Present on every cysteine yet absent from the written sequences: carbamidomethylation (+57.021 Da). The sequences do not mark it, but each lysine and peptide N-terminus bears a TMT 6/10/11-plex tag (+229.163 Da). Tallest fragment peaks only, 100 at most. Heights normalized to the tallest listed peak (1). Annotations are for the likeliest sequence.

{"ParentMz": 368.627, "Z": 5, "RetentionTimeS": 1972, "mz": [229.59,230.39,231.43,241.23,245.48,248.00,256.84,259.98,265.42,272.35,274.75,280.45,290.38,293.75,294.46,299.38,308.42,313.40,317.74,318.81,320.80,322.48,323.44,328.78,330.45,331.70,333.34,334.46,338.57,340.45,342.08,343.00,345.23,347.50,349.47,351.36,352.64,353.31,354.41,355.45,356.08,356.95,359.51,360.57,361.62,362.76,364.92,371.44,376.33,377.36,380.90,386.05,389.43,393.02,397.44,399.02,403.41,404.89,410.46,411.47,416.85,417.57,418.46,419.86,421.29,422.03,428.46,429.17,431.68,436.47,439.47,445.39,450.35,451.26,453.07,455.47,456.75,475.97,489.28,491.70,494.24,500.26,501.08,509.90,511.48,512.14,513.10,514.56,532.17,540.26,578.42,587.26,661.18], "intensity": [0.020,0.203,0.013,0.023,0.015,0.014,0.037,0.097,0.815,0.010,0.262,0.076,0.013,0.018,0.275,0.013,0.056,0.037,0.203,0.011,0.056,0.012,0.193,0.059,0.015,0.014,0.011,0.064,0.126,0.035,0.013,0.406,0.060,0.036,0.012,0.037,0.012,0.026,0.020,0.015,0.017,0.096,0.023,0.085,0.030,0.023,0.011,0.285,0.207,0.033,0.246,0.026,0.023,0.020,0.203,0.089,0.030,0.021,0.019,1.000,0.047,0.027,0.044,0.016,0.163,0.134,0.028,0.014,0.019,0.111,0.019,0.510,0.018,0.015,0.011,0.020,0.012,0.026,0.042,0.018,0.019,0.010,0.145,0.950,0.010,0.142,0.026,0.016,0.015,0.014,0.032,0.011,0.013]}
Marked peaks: 376.33 is y1; 489.28 is y2; 323.44 is y3^2+; 380.90 is y4^2+; 445.39 is y5^2+; 509.90 is y6^2+; 578.42 is y7^2+; 294.46 is b1^2+; 343.00 is b2^2+; 411.47 is b3^2+; 317.74 is b4^3+; 399.02 is b6^3+; 377.36 is y1 M+1
Match: KPHEEDRLK
How sure: 99%
Modified residues: only the fixed ones
Elemental formula: C73[13C]12H142N19[15N]3O22
Monoisotopic mass: 1838.0983 Da
Intensity explained: 49%
Cleavages seen: 8 of 8
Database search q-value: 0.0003
Measured neutral mass: 1838.099 Da
Residues the ladder does not order: none

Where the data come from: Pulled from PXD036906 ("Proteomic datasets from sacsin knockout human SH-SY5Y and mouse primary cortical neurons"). The origin of the sample is Mus musculus. Digestion was done with trypsin. Fragmentation used: CID. Fragment masses are of low resolution, good to about 0.5 m/z.